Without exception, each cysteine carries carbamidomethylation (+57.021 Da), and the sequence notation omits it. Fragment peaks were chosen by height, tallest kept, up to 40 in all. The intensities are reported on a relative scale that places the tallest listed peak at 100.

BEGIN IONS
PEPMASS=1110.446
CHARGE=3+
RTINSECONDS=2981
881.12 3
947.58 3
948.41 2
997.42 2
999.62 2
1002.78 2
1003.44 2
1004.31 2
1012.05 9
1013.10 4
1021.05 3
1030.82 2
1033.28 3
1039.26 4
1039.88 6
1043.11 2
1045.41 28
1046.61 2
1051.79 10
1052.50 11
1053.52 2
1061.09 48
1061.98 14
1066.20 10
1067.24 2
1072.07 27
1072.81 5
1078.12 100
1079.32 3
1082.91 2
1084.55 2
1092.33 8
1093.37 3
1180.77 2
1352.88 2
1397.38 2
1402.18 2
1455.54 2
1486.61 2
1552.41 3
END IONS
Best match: HS[Phospho]SDVLKEESEDDQNHSDEDNTEVS[Phospho]PVK, probability 15%; alternatively HSS[Phospho]DVLKEESEDDQNHSDEDNTEVS[Phospho]PVK, probability 15%; alternatively HSSDVLKEES[Phospho]EDDQNHSDEDNTEVS[Phospho]PVK, probability 10%; alternatively HSSDVLKEESEDDQNHS[Phospho]DEDNTEVS[Phospho]PVK, probability 5%
Identified fragments (first sequence):
  1078.12 parent-H3PO4 3+

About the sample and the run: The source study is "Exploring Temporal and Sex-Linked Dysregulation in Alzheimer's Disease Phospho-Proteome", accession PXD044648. The sample is from Mus musculus. Global hippocampal phosphoproteome profiling of the 5XFAD familial Alzheimer's disease mouse model versus wild-type mice across three ages (three, six and nine months) with equal numbers of males and females. These runs belong to the nine-month time point. The sample: material: hippocampus; time: 9 months of age; extract: TiO2-enriched phosphopeptides. Protease: trypsin. Spectra were recorded on LTQ Orbitrap Elite using CID fragmentation. Low-resolution MS/MS; allow 0.5 m/z on fragment masses.